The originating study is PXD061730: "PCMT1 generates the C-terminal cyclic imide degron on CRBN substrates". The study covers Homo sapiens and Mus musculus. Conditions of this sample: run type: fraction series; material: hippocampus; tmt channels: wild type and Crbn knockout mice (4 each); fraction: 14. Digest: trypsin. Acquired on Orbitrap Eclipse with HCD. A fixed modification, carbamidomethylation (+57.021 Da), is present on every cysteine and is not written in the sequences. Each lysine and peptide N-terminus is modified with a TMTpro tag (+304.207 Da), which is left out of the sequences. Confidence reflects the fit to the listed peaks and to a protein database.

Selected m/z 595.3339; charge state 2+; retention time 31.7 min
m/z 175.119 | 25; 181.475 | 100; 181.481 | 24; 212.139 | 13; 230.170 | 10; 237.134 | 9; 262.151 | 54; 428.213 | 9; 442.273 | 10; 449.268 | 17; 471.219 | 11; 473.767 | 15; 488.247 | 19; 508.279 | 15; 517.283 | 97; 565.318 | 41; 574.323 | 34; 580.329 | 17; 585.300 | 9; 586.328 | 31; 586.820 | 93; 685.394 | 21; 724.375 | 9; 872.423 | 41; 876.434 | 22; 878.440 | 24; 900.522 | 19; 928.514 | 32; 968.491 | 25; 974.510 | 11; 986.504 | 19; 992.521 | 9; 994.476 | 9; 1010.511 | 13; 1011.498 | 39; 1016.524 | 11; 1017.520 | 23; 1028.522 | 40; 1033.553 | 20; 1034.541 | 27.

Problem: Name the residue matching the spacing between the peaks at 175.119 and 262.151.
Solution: The gap comes to 87.032. The residue that fits is serine (S), residue mass 87.032.

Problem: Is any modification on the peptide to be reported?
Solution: Modifications to report: none.

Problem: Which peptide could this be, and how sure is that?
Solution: GSPRPESR (95%)

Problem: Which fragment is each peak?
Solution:
* 175.119 = y(1) +R
* 262.151 = y(2) +S
* 488.247 = y(4) +PE
* 449.268 = b(2) +GS
* 928.514 = b(6)
* 508.279 = b(7) 2+ +S
* 471.219 = y(4)-NH3
* 724.375 = y(6)-NH3
* 685.394 = b(4)-NH3
* 900.522 = a(6)
* 586.328 = p-H2O 2+
* 586.820 = p-NH3 2+

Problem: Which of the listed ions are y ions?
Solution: y1, y2 and y4.

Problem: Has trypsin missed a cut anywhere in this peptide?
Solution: None present.

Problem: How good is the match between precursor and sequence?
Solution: Taking 595.3341 as the calculated m/z, the error equals -0.3 ppm.